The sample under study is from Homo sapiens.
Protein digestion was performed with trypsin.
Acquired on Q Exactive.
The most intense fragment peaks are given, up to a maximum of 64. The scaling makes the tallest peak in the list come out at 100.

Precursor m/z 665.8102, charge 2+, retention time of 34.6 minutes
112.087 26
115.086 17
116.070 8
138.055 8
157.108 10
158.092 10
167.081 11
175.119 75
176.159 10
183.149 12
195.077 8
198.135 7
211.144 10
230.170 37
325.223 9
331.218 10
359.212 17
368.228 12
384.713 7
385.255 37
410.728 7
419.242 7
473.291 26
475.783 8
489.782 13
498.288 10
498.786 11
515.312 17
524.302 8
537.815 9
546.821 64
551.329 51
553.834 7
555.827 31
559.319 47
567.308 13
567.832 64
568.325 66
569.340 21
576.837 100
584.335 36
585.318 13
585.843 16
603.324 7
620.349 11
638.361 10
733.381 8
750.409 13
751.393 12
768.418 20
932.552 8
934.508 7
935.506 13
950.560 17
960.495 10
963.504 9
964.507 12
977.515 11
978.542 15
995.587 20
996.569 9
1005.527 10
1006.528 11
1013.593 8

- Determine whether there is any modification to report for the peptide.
  Yes, it bears a TMT 6/10/11-plex tag on the N-terminus, phosphorylation on S3 and phosphorylation on S5.

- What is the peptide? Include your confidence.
  (tmt)-ERS(ph)PS(ph)PLR
Conf.: 99%

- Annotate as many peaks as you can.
  175.119: y(1)+
551.329: y(5)-H3PO4+
385.255: y(3)+
230.170: cleaved tag
584.335: b(3)-H3PO4+
112.087: imm(R-NH3)
359.212: b(1)+
515.312: b(2)+
368.228: y(3)-NH3+
158.092: y(1)-NH3+
498.288: b(2)-NH3+
331.218: a(1)+
157.108: y(1)-H2O+

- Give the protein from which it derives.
  Calcium-regulated heat-stable protein 1 (CARHSP1, Q9Y2V2), residues 28 to 35.